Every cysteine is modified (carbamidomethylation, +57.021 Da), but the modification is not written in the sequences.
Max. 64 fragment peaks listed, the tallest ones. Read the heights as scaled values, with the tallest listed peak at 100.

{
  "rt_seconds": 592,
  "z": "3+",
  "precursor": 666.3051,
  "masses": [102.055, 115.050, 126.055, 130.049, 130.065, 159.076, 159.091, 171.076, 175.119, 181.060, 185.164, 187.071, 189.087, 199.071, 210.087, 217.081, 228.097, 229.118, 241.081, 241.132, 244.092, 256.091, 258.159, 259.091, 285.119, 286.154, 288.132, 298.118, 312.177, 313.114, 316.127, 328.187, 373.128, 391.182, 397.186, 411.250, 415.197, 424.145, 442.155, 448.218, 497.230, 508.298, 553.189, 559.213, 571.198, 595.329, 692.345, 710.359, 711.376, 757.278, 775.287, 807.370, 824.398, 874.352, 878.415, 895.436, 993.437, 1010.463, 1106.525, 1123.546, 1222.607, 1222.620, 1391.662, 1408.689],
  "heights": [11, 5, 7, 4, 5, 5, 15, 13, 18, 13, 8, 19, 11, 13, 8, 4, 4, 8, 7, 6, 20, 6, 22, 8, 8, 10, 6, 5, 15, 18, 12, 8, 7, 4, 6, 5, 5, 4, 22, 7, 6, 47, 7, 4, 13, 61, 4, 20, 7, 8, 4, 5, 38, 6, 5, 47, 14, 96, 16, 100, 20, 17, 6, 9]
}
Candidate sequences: {"ESGGEEWVLDANDSPVHR": 0.99}
Elemental formula: C84H125N25O32; Monoisotopic mass: 1995.8922 Da; Mass error: +0.6 ppm; Matched intensity: 86%; Backbone bonds with an ion: 13 of 17; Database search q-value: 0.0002; Observed mass: 1995.893 Da
Marked peaks:
175.119  y1
312.177  y2
411.250  y3
508.298  y4
595.329  y5
710.359  y6
824.398  y7
895.436  y8
448.218  y8++
1010.463  y9
1123.546  y10
1222.620  y11
1408.689  y12
217.081  b2
775.287  b7
874.352  b8
692.345  y6-H2O
807.370  y7-NH3
878.415  y8-NH3
993.437  y9-NH3
1106.525  y10-NH3
1391.662  y12-NH3
199.071  b2-H2O
256.091  b3-H2O
313.114  b4-H2O
442.155  b5-H2O
571.198  b6-H2O
757.278  b7-H2O
102.055  a1
189.087  a2
115.050  int(GG)
159.076  int(GE-CO)
187.071  int(GE)
229.118  int(LD)
241.081  int(EE-H2O)
244.092  int(GGE)
258.159  int(WV-CO)
259.091  int(EE)
286.154  int(WV)
288.132  int(EW-CO)
298.118  int(EW-H2O)
316.127  int(EW)
328.187  int(VLD)
397.186  int(EWV-H2O)
415.197  int(EWV)
159.091  Imm-W

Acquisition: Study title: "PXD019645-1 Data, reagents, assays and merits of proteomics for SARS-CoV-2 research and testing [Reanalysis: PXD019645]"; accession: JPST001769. Proteolysis was carried out with trypsin. The spectra were recorded on Orbitrap Fusion Lumos.